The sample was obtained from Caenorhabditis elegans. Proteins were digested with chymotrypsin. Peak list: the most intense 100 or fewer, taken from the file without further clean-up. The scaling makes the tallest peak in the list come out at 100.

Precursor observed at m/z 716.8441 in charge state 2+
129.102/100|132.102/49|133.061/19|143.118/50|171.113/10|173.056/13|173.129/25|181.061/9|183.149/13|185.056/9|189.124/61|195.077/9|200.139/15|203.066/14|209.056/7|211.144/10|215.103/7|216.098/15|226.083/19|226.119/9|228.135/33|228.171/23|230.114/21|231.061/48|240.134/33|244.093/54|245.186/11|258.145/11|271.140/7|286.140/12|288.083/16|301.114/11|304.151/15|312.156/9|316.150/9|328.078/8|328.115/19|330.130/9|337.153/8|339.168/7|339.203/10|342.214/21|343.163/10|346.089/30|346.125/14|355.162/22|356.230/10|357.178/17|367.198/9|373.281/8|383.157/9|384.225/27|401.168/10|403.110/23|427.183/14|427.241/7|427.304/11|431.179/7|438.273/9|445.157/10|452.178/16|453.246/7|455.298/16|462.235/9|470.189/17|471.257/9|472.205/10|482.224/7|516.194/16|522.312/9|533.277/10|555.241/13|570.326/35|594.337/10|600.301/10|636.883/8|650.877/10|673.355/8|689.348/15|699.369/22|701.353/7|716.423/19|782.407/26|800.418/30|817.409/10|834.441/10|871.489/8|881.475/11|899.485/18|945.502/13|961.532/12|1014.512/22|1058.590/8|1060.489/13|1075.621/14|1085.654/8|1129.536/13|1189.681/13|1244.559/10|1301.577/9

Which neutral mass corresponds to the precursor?
Mass (neutral) 1431.674 Da, computed as (m/z − 1.00728) × 2.

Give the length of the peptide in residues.
Number of residues: 13.

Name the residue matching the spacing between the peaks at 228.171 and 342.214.
The peaks are 114.043 apart, matching asparagine (N) with residue mass 114.043.

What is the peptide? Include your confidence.
VKNLDETVDDDGL (99%)

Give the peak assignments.
132.102  y1
189.124  y2
304.151  y3
228.171  b2
342.214  b3
455.298  b4
570.326  b5
699.369  b6
800.418  b7
899.485  b8
1014.512  b9
1129.536  b10
1244.559  b11
1301.577  b12
171.113  y2-H2O
286.140  y3-H2O
401.168  y4-H2O
516.194  y5-H2O
211.144  b2-NH3
438.273  b4-NH3
782.407  b7-H2O
881.475  b8-H2O
427.304  a4
871.489  a8
288.083  internal DDG
316.150  internal TVD
328.115  internal DET-H2O
330.130  internal VDD
343.163  internal NLD
346.089  internal DDD
346.125  internal DET
356.230  internal KNL
403.110  internal DDDG
431.179  internal TVDD
445.157  internal VDDD
471.257  internal KNLD
472.205  internal NLDE

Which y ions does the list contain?
y1, y2 and y3.

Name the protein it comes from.
Polyadenylate-binding protein (Q17350), residues 321 to 333; number of other genes with the same peptide: 1.

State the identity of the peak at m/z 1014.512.
m/z 1014.512 is due to b9, that is, the first 9 residues (VKNLDETVD), charge 1+.

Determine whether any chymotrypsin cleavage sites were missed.
Count: 1. Location: after L4.